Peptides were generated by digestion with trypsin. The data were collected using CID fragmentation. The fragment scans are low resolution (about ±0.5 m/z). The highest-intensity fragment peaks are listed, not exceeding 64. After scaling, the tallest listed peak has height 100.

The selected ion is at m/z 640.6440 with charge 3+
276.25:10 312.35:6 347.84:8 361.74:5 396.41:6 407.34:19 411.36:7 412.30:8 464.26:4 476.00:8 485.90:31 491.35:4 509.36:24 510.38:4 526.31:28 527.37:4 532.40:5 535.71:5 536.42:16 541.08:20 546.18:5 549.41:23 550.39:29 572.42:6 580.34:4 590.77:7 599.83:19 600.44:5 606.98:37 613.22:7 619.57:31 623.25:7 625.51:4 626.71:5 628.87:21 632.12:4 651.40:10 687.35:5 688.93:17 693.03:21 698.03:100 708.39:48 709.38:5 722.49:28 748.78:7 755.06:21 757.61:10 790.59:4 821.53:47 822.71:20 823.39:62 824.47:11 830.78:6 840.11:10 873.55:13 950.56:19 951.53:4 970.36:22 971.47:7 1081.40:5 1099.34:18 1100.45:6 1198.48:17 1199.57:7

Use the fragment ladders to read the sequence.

The precursor ion at m/z 640.6440 carries charge 3+, so its neutral mass is 1918.910 Da.

From the C-terminus, the y series, with water plus one proton (19.018) as its origin:
y2 276.25: +257.23 = a gap that fits A + W, or E + K/Q, or R + T (order open)
y3 407.34: +131.09 = M
y4 536.42: +129.08 = E
y5 651.40: +114.98 = D
y6 708.39: +56.99 = G
y7 823.39: +115.00 = D
y8 970.36: +146.97 = possibly F, or M(+15.99)
y9 1099.34: +128.98 = E
y10 1198.48: +99.14 = V
Spacing between the final y ion and MH+: 721.44 = an unread stretch

b ladder, starting at 1.007 for a proton, read from the N-terminus:
b ion 412.30: +411.29 = an unread stretch
b ion 526.31: +114.01 = N
b ion 623.25: +96.94 = P
b ion 722.49: +99.24 = V
b ion 821.53: +99.04 = V
b ion 950.56: +129.03 = E

These steps get as far as [411.29 Da]NPVVE[146.97 Da]DGDEM[257.23 Da], leaving the gaps open.

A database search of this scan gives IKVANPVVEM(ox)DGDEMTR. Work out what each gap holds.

The gap of 411.29 is IKVA, calculated 411.285.
The gap of 146.97 is M(ox), calculated 147.035.
The gap of 257.23 is TR, calculated 257.149.
Calculated mass 1918.913 Da; observed 1918.910 Da.

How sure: secure
Annotated peaks: [(698.03, "y12^2+"), (823.39, "y7"), (708.39, "y6"), (821.53, "b8"), (606.98, "b11^2+"), (485.90, "y8^2+"), (550.39, "y9^2+"), (526.31, "b5"), (722.49, "b7"), (509.36, "b5-17"), (549.41, "b10^2+"), (970.36, "y8"), (755.06, "y13^2+"), (693.03, "b13^2+"), (822.71, "b8 13C"), (407.34, "y3"), (599.83, "y10^2+"), (950.56, "b9"), (1099.34, "y9"), (1198.48, "y10"), (688.93, "y12-18^2+"), (536.42, "y4"), (873.55, "b16^2+"), (824.47, "y7 13C"), (276.25, "y2"), (651.40, "y5"), (840.11, "y15^2+"), (757.61, "b14^2+"), (476.00, "b9^2+"), (412.30, "b4"), (623.25, "b6"), (590.77, "y10-18^2+"), (1199.57, "y10 13C"), (411.36, "b8^2+"), (971.47, "y8 13C"), (312.35, "b6^2+"), (1100.45, "y9 13C"), (709.38, "y6 13C"), (361.74, "b7^2+"), (1081.40, "y9-18"), (951.53, "b9 13C"), (510.38, "b5-17 13C"), (790.59, "y14^2+"), (527.37, "b5 13C")]